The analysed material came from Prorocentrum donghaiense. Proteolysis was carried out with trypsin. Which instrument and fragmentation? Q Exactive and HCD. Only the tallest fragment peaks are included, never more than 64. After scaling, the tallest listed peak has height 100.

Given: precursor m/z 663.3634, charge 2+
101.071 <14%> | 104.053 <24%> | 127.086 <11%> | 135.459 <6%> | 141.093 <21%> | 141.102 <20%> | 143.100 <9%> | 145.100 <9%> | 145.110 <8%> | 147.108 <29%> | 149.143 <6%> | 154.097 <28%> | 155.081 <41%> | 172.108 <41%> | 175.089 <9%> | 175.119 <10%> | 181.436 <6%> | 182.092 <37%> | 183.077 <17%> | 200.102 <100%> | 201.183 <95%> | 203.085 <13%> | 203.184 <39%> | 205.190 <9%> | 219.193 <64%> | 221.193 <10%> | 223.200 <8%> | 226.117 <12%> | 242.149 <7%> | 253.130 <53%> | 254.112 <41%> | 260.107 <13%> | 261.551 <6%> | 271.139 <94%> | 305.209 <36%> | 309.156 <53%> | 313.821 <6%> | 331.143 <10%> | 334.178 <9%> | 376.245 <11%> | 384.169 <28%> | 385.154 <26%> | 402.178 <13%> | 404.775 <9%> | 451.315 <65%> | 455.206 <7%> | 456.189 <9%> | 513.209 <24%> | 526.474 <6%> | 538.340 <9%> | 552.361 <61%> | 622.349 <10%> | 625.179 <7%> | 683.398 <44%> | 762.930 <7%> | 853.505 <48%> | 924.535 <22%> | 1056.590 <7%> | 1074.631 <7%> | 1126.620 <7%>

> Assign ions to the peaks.
y1 +K[+304.2054] (451.32), y2 +T (552.36), y3 +M (683.40), y5 +GL (853.51), y6 +A (924.54), y8 +AM (1126.62), b2 +QA (200.10), b3 +A (271.14), b4 +M (402.18), b2-H2O (182.09), b2-NH3 (183.08), b3-H2O (253.13), b3-NH3 (254.11), b4-H2O (384.17), b4-NH3 (385.15), b5-H2O (455.21), b5-NH3 (456.19), b6-NH3 (513.21), a1 (101.07), a2 (172.11), internal AM-CO (175.09), internal AM (203.09), internal AGL (242.15), internal MAG (260.11), internal AMAG (331.14), M immonium (104.05), cleaved tag (305.21)

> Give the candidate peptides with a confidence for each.
QAAMAGLMTK[+304.2054] (prob. 99%)